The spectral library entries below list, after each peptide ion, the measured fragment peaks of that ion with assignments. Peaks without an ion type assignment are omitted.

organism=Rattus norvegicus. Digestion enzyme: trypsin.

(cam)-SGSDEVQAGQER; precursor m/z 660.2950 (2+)
m/z 101.071 (1480) immonium Q
m/z 117.066 (7505) a1+
m/z 174.087 (1573) a2+
m/z 175.118 (8595) y1+
m/z 184.071 (5494) b2-H2O+
m/z 202.082 (5090) b2+
m/z 245.076 (1424) internal DE
m/z 386.129 (2936) b4-H2O+
m/z 404.140 (3619) b4+
m/z 489.240 (6303) y4+
m/z 533.182 (2779) b5+
m/z 560.276 (7749) y5+
m/z 671.308 (2598) y6-NH3+
m/z 688.334 (9999) y6+
m/z 787.401 (6483) y7+
m/z 916.443 (3548) y8+
m/z 1031.465 (3949) y9+
m/z 1118.497 (4859) y10+
m/z 1175.521 (2606) y11+
Confidence: 0.90

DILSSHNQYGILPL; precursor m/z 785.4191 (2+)
m/z 101.071 (401) immonium Q
m/z 110.071 (1703) immonium H
m/z 136.075 (1418) immonium Y
m/z 201.123 (1349) a2+
m/z 211.144 (318) y2-H2O+
m/z 229.118 (638) b2+
m/z 229.154 (9999) y2+
m/z 252.108 (239) internal HN
m/z 342.238 (377) y3+
m/z 635.313 (385) b6-H2O+
m/z 767.366 (547) b7+
m/z 895.425 (823) b8+
m/z 1058.485 (535) b9+
m/z 1115.509 (1611) b10+
m/z 1200.591 (377) a11+
m/z 1228.595 (640) b11+
Confidence: 0.99